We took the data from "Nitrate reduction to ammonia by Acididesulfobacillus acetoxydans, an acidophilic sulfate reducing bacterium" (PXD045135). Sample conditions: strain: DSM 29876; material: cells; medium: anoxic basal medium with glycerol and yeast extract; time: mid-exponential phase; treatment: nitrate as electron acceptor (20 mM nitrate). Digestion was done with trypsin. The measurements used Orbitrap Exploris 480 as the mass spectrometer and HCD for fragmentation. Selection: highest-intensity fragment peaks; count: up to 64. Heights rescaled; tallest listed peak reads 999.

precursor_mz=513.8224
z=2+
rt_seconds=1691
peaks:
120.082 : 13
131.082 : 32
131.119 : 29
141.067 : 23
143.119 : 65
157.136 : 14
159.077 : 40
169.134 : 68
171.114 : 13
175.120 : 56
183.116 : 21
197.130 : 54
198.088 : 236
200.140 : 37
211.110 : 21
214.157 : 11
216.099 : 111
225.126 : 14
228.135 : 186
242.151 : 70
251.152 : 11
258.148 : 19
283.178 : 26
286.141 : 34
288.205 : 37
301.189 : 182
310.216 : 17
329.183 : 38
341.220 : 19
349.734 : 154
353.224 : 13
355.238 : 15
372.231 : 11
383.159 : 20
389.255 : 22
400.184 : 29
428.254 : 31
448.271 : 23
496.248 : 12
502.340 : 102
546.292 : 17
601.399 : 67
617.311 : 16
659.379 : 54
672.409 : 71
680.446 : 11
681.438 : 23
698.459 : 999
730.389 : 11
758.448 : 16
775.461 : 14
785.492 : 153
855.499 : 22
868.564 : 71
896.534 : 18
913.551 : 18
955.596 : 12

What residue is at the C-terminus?
Arginine, R.

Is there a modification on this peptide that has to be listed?
No, nothing to report.

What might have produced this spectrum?
ASGLPVLTLR (confidence 0.99)

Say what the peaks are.
mz,ion
175.120,y1
288.205,y2
389.255,y3
502.340,y4
601.399,y5
698.459,y6
349.734,y6^2
868.564,y8
955.596,y9
159.077,b2
216.099,b3
329.183,b4
372.231,y3-NH3
680.446,y6-H2O
681.438,y6-NH3
341.220,y6-NH3^2
141.067,b2-H2O
198.088,b3-H2O
131.082,a2
301.189,a4
143.119,int(GL-CO)
169.134,int(PV-CO)
171.114,int(GL)
197.130,int(PV)
258.148,int(SGL)
310.216,int(LPV)